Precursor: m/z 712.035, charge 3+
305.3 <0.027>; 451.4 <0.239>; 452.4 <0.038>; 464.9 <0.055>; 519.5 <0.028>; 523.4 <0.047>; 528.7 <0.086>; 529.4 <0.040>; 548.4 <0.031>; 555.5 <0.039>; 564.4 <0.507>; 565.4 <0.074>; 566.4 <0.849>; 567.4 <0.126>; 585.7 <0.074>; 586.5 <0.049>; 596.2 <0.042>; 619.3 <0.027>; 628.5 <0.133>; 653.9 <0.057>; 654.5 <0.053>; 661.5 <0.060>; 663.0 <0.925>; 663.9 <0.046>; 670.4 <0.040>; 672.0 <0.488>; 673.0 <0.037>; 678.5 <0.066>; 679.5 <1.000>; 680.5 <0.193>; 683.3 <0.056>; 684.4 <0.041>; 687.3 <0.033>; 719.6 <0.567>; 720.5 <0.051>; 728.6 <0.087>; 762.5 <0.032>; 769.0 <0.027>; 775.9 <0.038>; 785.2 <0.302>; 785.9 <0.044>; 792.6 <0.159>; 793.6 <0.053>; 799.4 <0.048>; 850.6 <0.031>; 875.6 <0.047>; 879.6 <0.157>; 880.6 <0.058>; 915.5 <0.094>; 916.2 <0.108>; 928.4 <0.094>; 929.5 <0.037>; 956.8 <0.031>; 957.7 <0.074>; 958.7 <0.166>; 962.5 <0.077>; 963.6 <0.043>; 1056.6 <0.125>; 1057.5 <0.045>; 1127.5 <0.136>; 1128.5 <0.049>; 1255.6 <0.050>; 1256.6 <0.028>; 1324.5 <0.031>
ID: [+304.2054]-W[+31.9898]M[+15.9949]EEQAQSLIDK[+304.2054]
Conf.: 0.90
Runners-up: none close
Modifications: an iTRAQ 8-plex tag on the N-terminus, dioxidation on W1, oxidation on M2 and an iTRAQ 8-plex tag on K12
Molecular formula: C78[13C]14H148N22[15N]2O31S
Share of listed intensity explained: 80%
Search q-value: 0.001
From protein: U1 small nuclear ribonucleoprotein C (Snrpc, D3ZCL3)
Position in protein: 41-52
Precursor neutral mass: 2133.083 Da
Residues whose order the peaks leave open: none
Fragment matches: 451.4 = y(1) | 566.4 = y(2) | 679.5 = y(3) | 792.6 = y(4) | 879.6 = y(5) | 523.4 = b(1) | 670.4 = b(2) | 799.4 = b(3) | 928.4 = b(4) | 1056.6 = b(5) | 528.7 = b(5)^2 | 1127.5 = b(6) | 564.4 = b(6)^2 | 1255.6 = b(7) | 628.5 = b(7)^2 | 672.0 = b(8)^2 | 728.6 = b(9)^2 | 785.2 = b(10)^2 | 548.4 = y(2)-18 | 661.5 = y(3)-18 | 619.3 = b(7)-18^2 | 663.0 = b(8)-18^2 | 719.6 = b(9)-18^2 | 452.4 = y(1) iso1 | 567.4 = y(2) iso1 | 680.5 = y(3) iso1 | 793.6 = y(4) iso1 | 880.6 = y(5) iso1 | 929.5 = b(4) iso1 | 1057.5 = b(5) iso1 | 1128.5 = b(6) iso1 | 1256.6 = b(7) iso1

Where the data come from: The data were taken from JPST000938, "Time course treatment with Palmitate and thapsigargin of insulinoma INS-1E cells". Derived from Rattus rattus. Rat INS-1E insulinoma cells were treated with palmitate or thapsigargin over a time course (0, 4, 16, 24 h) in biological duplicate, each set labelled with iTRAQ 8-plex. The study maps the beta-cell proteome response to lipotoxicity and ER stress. Sample conditions: material: INS-1E insulinoma cells; strain: INS-1E. Protein cleavage by trypsin. Which instrument and fragmentation? LTQ Orbitrap Velos and CID. The fragment scans are low resolution (about ±0.5 m/z).